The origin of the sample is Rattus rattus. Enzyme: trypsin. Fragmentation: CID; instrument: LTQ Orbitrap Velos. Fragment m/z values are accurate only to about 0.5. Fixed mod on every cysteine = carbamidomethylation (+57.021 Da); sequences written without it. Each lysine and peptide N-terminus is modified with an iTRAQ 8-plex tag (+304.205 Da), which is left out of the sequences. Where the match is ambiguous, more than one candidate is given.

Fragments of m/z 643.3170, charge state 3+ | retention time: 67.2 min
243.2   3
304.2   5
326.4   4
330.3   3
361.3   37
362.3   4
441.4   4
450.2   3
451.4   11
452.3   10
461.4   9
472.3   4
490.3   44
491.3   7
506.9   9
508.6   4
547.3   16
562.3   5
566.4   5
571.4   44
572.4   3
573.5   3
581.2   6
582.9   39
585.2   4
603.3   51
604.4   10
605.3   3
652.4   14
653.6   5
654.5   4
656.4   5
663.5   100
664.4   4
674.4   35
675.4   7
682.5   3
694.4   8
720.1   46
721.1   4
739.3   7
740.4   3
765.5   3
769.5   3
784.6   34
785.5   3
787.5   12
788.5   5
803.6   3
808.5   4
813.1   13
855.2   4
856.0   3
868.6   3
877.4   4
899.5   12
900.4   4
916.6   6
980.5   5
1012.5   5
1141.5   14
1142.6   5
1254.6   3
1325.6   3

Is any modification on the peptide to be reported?
Yes; oxidation on M1.

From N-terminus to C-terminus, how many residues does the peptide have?
14 residues.

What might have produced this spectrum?
M(+15.99)EASCLELALEGER
Est. probability: 99%

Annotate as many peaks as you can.
304.2 [y2] | 361.3 [y3] | 490.3 [y4] | 603.3 [y5] | 674.4 [y6] | 787.5 [y7] | 916.6 [y8] | 581.2 [b2] | 652.4 [b3] | 899.5 [b5] | 1012.5 [b6] | 1141.5 [b7] | 571.4 [b7^2] | 1254.6 [b8] | 1325.6 [b9] | 663.5 [b9^2] | 720.1 [b10^2] | 784.6 [b11^2] | 813.1 [b12^2] | 472.3 [y4-18] | 656.4 [y6-18] | 769.5 [y7-18] | 562.3 [b7-18^2] | 362.3 [y3 13C] | 491.3 [y4 13C] | 604.4 [y5 13C] | 675.4 [y6 13C] | 788.5 [y7 13C] | 900.4 [b5 13C] | 1142.6 [b7 13C]

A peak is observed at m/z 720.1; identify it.
m/z 720.1 is labelled b10^2, which refers to the first 10 residues (MEASCLELAL), charge 2+.

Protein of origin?
G-protein-signaling modulator 1 (Gpsm1, Q9R080, Rattus norvegicus), residues 24 to 37; number of other genes with the same peptide: 1.

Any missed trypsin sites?
None.